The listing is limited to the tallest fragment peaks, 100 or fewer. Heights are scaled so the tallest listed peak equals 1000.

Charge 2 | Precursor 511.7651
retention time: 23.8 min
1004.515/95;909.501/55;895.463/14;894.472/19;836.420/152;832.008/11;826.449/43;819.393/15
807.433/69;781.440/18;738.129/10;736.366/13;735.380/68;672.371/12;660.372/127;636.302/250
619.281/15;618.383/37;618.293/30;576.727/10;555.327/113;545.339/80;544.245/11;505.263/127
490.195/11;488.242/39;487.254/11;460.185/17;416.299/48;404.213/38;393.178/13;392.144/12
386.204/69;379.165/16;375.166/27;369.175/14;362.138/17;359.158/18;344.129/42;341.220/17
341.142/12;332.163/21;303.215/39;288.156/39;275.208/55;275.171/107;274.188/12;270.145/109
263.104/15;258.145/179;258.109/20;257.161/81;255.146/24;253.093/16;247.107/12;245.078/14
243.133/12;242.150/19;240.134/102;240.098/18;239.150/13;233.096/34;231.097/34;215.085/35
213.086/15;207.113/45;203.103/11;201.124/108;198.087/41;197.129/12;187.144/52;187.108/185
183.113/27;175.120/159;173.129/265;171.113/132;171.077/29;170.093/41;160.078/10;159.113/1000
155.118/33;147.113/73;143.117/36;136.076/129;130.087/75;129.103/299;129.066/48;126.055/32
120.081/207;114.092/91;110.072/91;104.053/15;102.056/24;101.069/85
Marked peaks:
147.113 y1
275.171 y2
404.213 y3
505.263 y4
636.302 y5
836.420 y7
187.108 b2
288.156 b3
129.103 y1-18
130.087 y1-17
257.161 y2-18
258.145 y2-17
386.204 y3-18
487.254 y4-18
618.293 y5-18
619.281 y5-17
819.393 y7-17
270.145 b3-18
159.113 a2
173.129 internal VT-28
183.113 internal VT-18
201.124 internal VT
203.103 internal TE-28
213.086 internal TE-18
215.085 internal MT-18
231.097 internal TE
233.096 internal MT
240.098 internal EQ-18
258.109 internal EQ
332.163 internal TVM
344.129 internal MTE-18
359.158 internal TEQ
362.138 internal MTE
490.195 internal MTEQ
102.056 E immonium
104.053 M immonium
Ranked matches:
1. SVTVMTEQK (confidence 0.99)
Mods: none | Monoisotopic mass: 1021.5114 Da | Error: +4.2 ppm | Matched intensity: 58% | Bonds covered: 7 of 8 | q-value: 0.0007 | Neutral mass: 1021.516 Da

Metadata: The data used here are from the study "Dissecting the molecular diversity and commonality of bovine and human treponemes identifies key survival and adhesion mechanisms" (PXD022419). Proteins were digested with trypsin. The instrument in this experiment was Q Exactive.